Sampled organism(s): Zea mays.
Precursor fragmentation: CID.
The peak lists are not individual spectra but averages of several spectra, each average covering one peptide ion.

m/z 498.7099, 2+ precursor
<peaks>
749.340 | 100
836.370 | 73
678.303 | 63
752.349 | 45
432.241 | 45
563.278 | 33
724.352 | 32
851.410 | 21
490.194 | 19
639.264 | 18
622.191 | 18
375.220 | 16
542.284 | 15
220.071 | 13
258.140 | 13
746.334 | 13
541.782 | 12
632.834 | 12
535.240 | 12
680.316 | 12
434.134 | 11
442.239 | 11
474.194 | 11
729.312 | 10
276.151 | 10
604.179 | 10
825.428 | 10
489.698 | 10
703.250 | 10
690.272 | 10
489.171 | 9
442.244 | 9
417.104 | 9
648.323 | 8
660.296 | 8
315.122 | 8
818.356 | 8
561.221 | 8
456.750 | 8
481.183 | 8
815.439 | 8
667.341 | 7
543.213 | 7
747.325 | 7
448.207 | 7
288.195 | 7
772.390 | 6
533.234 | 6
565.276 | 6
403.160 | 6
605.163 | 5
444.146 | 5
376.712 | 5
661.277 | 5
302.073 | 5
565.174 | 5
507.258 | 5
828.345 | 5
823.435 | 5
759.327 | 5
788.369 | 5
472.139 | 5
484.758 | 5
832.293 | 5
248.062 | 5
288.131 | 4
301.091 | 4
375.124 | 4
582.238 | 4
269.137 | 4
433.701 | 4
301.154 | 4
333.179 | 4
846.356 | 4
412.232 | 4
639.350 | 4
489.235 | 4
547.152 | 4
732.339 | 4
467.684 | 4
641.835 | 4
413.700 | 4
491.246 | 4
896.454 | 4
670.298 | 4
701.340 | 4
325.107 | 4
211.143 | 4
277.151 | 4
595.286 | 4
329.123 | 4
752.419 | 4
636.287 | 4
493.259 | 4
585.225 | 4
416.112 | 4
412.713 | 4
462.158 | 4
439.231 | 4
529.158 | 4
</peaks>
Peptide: C(cam)SADMGVEK
Confidence: secure
Modifications: carbamidomethylation on C1 | Molecular formula: C38H65N11O16S2 | Bond coverage: 7 of 8 | Order not fixed by the main ion series: E8-K9
Marked peaks: 220.07 = a2, 248.06 = b2, 258.14 = y2-18, 276.15 = y2, 277.15 = y2 iso1, 288.13 = int(MGV), 301.09 = b3-18, 375.12 = int(ADMG), 375.22 = y3, 403.16 = int(DMGV), 416.11 = b4-18, 432.24 = y4, 434.13 = b4, 489.70 = parent-18^2, 490.19 = parent-17^2, 547.15 = b5-18, 563.28 = y5, 565.17 = b5, 604.18 = b6-18, 622.19 = b6, 660.30 = y6-18, 661.28 = y6-17, 678.30 = y6, 703.25 = b7-18, 749.34 = y7, 818.36 = y8-18, 832.29 = b8-18, 836.37 = y8